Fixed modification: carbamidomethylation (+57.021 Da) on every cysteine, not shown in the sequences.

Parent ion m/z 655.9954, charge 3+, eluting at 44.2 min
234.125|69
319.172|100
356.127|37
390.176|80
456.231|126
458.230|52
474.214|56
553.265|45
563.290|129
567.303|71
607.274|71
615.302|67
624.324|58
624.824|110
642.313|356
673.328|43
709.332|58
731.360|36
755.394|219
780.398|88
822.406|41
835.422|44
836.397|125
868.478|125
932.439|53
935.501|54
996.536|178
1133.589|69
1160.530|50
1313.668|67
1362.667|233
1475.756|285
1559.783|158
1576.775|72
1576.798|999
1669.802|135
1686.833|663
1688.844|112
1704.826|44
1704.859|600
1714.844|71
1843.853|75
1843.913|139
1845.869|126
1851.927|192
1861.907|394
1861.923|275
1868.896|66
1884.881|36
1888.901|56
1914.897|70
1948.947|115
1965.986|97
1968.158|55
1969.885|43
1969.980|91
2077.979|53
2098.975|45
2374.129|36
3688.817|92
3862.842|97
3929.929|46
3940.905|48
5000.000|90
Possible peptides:
* NFQTLDNHQLLWHGSR | very high
Chemical formula: C87H128N28O25
Calculated monoisotopic mass: 1964.9605 Da
Intensity explained: 57%
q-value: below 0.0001
Measured neutral mass: 1964.964 Da
Fragment annotation:
ion	m/z
a2	234.125
y3	319.172
b3	390.176
y4	456.231
y9++	567.303
y10++	624.324
y5	642.313
y11-NH3++	673.328
y6	755.394
y13-NH3++	780.398
y7	868.478
y8	996.536
y9	1133.589
y11	1362.667
y12	1475.756
y13-NH3	1559.783
y13	1576.798
b14-H2O	1686.833
b14	1704.826
y14	1704.859
y15	1851.927

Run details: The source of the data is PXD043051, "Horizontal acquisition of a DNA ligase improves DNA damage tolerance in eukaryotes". The sample was prepared from Adineta vaga. Sample conditions: material: whole animal soluble protein extract. Peptides were generated by digestion with trypsin. Source instrument: timsTOF Pro.